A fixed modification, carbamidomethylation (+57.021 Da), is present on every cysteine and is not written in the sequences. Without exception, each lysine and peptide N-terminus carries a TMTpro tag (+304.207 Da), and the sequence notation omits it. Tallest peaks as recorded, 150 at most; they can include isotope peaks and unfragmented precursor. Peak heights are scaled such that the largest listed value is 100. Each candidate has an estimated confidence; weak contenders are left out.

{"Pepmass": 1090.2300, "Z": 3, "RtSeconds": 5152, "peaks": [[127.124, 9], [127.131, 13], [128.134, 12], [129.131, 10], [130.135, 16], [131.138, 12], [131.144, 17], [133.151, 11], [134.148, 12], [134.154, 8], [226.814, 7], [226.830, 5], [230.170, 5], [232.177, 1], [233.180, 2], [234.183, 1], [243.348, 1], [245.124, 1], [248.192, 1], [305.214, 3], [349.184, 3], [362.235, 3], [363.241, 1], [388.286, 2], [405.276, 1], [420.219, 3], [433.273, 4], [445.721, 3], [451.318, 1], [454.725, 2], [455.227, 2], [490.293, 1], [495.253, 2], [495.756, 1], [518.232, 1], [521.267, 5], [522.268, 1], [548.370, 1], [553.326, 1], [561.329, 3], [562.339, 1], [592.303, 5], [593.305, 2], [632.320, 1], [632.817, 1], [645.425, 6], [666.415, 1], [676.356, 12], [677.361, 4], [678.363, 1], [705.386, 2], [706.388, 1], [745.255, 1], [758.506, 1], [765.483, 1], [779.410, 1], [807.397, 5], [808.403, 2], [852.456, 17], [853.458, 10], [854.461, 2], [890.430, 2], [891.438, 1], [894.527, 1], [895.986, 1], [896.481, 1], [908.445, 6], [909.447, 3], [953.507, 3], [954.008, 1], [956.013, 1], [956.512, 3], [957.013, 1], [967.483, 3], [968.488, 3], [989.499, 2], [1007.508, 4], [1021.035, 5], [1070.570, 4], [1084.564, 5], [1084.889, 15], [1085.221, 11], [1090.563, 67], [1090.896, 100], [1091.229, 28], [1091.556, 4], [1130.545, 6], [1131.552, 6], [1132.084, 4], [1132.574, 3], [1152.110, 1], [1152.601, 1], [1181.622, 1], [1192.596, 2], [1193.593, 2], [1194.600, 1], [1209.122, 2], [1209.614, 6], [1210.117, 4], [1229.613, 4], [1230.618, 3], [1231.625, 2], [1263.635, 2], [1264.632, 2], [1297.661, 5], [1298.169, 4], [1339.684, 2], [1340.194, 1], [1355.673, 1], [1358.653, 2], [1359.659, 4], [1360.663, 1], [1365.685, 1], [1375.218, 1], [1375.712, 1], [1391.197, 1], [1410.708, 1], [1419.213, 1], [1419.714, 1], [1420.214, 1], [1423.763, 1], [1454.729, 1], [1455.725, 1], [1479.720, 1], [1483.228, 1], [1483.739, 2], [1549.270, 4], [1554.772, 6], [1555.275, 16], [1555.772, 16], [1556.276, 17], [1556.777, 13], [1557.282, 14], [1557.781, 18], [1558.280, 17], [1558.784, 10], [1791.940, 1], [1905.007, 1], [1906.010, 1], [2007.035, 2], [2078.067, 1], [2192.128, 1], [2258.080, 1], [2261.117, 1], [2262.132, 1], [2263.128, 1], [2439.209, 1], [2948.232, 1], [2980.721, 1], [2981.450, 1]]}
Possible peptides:
1) GAGADMTVANATNKEVYDFLATASSR	0.99
Mods: only the fixed ones
Monoisotopic mass: 3267.6691 Da
Error: -0.3 ppm
Bonds covered: 22 of 25
Protein match: Aconitate hydratase A (leuC, Q6MJJ3)
Protein positions: 106-131
Taxon: Bdellovibrio bacteriovorus
Stretches of unproven order: A9-N10, S24-R26
Labelled peaks:
349.184: y(3)+
420.219: y(4)+
521.267: y(5)+
592.303: y(6)+
705.386: y(7)+
852.456: y(8)+
967.483: y(9)+
1130.545: y(10)+
1229.613: y(11)+
1358.653: y(12)+
895.986: y(13)++
1905.007: y(14)+
362.235: b(1)+
433.273: b(2)+
490.293: b(3)+
561.329: b(4)+
676.356: b(5)+
807.397: b(6)+
908.445: b(7)+
1007.508: b(8)+
1192.596: b(10)+
1263.635: b(11)+
956.013: b(14)++
1209.122: b(18)++
245.124: y(2)-NH3+
890.430: b(7)-H2O+
989.499: b(8)-H2O+
405.276: a(2)+
305.214: whole tag
127.124: reporter
127.131: reporter
128.134: reporter
129.131: reporter
130.135: reporter
131.138: reporter
131.144: reporter
133.151: reporter
134.148: reporter
134.154: reporter
363.241: b(1)+ 13C
522.268: y(5)+ 13C
593.305: y(6)+ 13C
677.361: b(5)+ 13C
678.363: b(5)+ 13C2
706.388: y(7)+ 13C
808.403: b(6)+ 13C
853.458: y(8)+ 13C
854.461: y(8)+ 13C2
891.438: b(7)-H2O+ 13C
896.481: y(13)++ 13C
909.447: b(7)+ 13C
956.512: b(14)++ 13C
957.013: b(14)++ 13C2
968.488: y(9)+ 13C
1131.552: y(10)+ 13C
1193.593: b(10)+ 13C
1194.600: b(10)+ 13C2
1209.614: b(18)++ 13C
1210.117: b(18)++ 13C2
1230.618: y(11)+ 13C
1231.625: y(11)+ 13C2
1264.632: b(11)+ 13C
1359.659: y(12)+ 13C
1360.663: y(12)+ 13C2
1906.010: y(14)+ 13C

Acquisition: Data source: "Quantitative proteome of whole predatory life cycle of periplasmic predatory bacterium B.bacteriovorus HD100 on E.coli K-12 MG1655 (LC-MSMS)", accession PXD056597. The sample was sourced from Bdellovibrio bacteriovorus HD100. Sample details: strain: HD100 and K-12 MG1655; material: cell pellet; genotype: wild type; medium: Ca/HEPES buffer. The proteins were cleaved with trypsin. Tandem mass spectra were obtained on Orbitrap Fusion Lumos.